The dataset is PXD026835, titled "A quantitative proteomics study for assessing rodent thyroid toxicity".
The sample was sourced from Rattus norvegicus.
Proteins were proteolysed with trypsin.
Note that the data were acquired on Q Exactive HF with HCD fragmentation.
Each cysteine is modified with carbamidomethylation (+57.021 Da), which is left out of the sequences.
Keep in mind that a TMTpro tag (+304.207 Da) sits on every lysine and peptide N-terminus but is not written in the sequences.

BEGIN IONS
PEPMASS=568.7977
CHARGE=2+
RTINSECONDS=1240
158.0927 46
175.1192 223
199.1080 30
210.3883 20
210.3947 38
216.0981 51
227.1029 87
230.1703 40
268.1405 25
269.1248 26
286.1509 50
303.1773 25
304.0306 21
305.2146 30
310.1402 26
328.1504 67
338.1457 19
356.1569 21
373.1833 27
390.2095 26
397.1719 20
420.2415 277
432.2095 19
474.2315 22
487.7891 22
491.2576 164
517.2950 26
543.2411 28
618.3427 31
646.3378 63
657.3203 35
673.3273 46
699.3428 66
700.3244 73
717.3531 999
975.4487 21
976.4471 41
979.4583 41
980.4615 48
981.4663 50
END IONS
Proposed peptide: DPETSQR
Certainty: 99%
Mods: only the fixed ones; Calculated mass: 1135.5794 Da; Precursor error: +1.3 ppm; Source protein: Serine hydroxymethyltransferase (Shmt2, A6HQW0); Taxon: Rattus norvegicus; Precursor neutral mass: 1135.581 Da
Fragment matches: 158.09 = y1-NH3, 175.12 = y1, 199.11 = int(PE-CO), 216.10 = int(SQ), 227.10 = int(PE), 286.15 = y2-NH3, 303.18 = y2, 305.21 = tag ion, 310.14 = int(PET-H2O), 328.15 = int(PET), 373.18 = y3-NH3, 390.21 = y3, 420.24 = b1, 474.23 = y4-NH3, 491.26 = y4, 517.30 = b2, 543.24 = int(PETSQ), 618.34 = a3, 646.34 = b3, 699.34 = y6-H2O, 700.32 = y6-NH3, 717.35 = y6